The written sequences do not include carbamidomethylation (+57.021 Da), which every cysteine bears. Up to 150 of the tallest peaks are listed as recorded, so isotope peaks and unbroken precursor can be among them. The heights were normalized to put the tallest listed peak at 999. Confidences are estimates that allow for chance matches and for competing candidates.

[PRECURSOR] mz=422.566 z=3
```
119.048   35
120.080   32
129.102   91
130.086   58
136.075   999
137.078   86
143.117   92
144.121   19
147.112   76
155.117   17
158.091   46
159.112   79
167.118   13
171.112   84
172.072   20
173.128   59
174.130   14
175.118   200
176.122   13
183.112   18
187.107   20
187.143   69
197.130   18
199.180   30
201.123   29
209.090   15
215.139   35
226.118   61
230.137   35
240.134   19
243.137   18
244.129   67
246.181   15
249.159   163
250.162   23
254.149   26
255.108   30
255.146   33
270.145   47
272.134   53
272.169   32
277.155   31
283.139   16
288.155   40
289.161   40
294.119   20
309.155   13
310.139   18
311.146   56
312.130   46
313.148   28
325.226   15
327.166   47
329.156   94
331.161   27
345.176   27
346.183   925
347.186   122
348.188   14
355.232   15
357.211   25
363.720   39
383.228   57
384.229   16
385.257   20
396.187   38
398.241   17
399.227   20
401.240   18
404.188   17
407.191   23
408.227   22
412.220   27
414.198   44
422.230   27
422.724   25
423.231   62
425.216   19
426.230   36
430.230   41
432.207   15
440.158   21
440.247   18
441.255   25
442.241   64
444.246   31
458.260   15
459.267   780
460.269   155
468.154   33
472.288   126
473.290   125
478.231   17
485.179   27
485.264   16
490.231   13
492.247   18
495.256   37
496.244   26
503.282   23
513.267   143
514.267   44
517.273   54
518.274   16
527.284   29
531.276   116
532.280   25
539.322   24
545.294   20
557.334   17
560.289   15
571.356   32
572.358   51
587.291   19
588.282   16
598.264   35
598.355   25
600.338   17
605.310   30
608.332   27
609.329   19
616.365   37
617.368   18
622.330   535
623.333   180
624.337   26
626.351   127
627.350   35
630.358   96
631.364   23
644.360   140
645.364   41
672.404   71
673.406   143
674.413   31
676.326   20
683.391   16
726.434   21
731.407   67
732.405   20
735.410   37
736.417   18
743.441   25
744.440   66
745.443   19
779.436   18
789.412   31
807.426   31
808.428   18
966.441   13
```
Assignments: 175.118 y1, 346.183 y3, 459.267 y4, 230.137 y4(2+), 622.330 y5, 735.410 y6, 244.129 b2, 331.161 b3, 430.230 b4, 531.276 b5, 644.360 b6, 807.426 b7, 158.091 y1-NH3, 272.134 y2-NH3, 329.156 y3-NH3, 441.255 y4-H2O, 442.241 y4-NH3, 226.118 b2-H2O, 313.148 b3-H2O, 412.220 b4-H2O, 513.267 b5-H2O, 626.351 b6-H2O, 789.412 b7-H2O, 503.282 a5, 616.365 a6, 143.117 internal LG-CO, 159.112 internal SV-CO, 171.112 internal LG, 172.072 internal GN, 173.128 internal VT-CO, 183.112 internal VT-H2O, 187.107 internal SV, 187.143 internal TI-CO, 197.130 internal TI-H2O, 201.123 internal VT, 215.139 internal TI, 249.159 internal IY-CO, 270.145 internal SVT-H2O, 277.155 internal IY, 288.155 internal SVT, 401.240 internal SVTI, 136.075 immonium Y, 137.078 immonium Y M+1, 144.121 internal LG-CO M+1, 174.130 internal VT-CO M+1, 176.122 y1 M+1, 250.162 internal IY-CO M+1, 347.186 y3 M+1, 348.188 y3 M+2, 460.269 y4 M+1, 514.267 b5-H2O M+1, 532.280 b5 M+1, 617.368 a6 M+1, 623.333 y5 M+1, 624.337 y5 M+2, 627.350 b6-H2O M+1, 645.364 b6 M+1, 736.417 y6 M+1, 808.428 b7 M+1
Ranking:
* DKSVTIYLGNR: confident, 99%
Modifications: none
Molecular formula: C55H92N16O18
Calculated monoisotopic mass: 1264.6776 Da
Matched intensity: 68%
Backbone bonds with an ion: 8 of 10
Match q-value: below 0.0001
From protein: S-arrestin (SAG, P10523)
Taxon: Homo sapiens

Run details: Species sampled: Homo sapiens. Recorded for this sample: material: retinal pigment epithelium, organelle-enriched fraction; clinical group: no AMD (Minnesota Grading System stage 1). Protein cleavage by trypsin. Note that the instrument was Orbitrap Fusion Lumos.